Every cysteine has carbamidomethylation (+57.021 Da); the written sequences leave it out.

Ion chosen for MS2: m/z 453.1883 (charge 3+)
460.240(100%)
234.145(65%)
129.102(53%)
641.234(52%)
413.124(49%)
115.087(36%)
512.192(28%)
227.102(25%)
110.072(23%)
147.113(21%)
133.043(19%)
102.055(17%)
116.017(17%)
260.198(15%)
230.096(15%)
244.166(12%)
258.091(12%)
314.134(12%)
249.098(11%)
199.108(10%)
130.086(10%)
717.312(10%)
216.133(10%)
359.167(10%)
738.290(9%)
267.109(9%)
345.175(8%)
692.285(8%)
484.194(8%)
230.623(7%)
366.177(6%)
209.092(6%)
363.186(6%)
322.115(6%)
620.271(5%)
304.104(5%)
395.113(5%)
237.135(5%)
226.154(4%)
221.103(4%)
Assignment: DCHVEPCPESK, probability 0.99
Molecular formula: C54H84N16O21S2 | Calculated monoisotopic mass: 1356.5438 Da | Matched intensity: 81% | From protein: ERO1-like protein beta (Ero1b, Q8R2E9) | Position in protein: 94-104 | Neutral mass: 1356.543 Da
What each peak is: 102.06 immonium E | 110.07 immonium H | 129.10 y1-H2O | 130.09 y1-NH3 | 133.04 immonium C(cam) | 147.11 y1 | 199.11 internal-EP-CO | 209.09 internal-EP-H2O | 216.13 y2-H2O | 227.10 internal-EP | 230.10 internal-PC-CO | 230.62 y4++ | 234.15 y2 | 237.14 internal-HV | 258.09 internal-PC | 314.13 internal-PES | 345.18 y3-H2O | 359.17 y6++ | 363.19 y3 | 366.18 internal-HVE | 395.11 b3-H2O | 413.12 b3 | 460.24 y4 | 484.19 a4 | 512.19 b4 | 620.27 y5 | 641.23 b5 | 738.29 b6

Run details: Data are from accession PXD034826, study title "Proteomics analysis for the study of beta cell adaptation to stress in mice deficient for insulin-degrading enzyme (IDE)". Sample from Mus musculus. The sample: strain: NOD; material: pancreatic islets. Peptides were generated by digestion with trypsin. Spectra from timsTOF. Note that fragments of known charge are reported as if singly charged.